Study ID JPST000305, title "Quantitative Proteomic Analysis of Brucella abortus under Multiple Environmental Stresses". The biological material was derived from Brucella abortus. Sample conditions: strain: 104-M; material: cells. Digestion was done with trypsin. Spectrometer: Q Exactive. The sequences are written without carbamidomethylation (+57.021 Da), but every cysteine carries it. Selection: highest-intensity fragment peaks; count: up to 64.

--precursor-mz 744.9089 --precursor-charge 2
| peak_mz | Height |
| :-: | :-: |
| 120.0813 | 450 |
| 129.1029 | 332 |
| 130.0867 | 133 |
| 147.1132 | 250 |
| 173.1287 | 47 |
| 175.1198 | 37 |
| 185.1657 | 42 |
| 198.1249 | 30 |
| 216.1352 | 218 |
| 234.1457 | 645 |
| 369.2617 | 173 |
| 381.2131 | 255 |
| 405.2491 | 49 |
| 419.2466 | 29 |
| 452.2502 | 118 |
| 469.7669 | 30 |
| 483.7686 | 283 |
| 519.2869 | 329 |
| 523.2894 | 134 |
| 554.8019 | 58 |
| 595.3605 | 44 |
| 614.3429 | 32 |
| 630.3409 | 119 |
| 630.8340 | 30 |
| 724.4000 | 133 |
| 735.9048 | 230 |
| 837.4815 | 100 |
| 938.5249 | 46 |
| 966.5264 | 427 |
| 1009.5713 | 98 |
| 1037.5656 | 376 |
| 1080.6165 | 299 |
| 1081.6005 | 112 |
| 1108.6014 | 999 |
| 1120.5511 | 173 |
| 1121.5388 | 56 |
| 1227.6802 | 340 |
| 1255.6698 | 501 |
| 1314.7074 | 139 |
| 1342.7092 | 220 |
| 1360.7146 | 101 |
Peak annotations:
ion	m/z
y1 +K	147.1132
y2 +S	234.1457
y3 +F	381.2131
y4 +A	452.2502
y5 +A	523.2894
y10	1120.5511
b3 +LVR	369.2617
b5 +PE	595.3605
b6 +E	724.4000
b7 +L	837.4815
b7^2	419.2466
b8 +E	966.5264
b8^2	483.7686
b9 +A	1037.5656
b9^2	519.2869
b10 +A	1108.6014
b10^2	554.8019
b11 +F	1255.6698
b12 +S	1342.7092
y1-H2O	129.1029
y1-NH3	130.0867
y2-H2O	216.1352
a2	185.1657
a9	1009.5713
a11	1227.6802
a12	1314.7074
p-H2O^2	735.9048
F immonium	120.0813
First choice: LVRPEELEAAFSK (prob. 99%)
Calculated monoisotopic mass: 1487.7984 Da | Mass error: +3.3 ppm | Intensity explained: 88% | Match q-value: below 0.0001 | Organism: Brucella abortus | Measured neutral mass: 1487.803 Da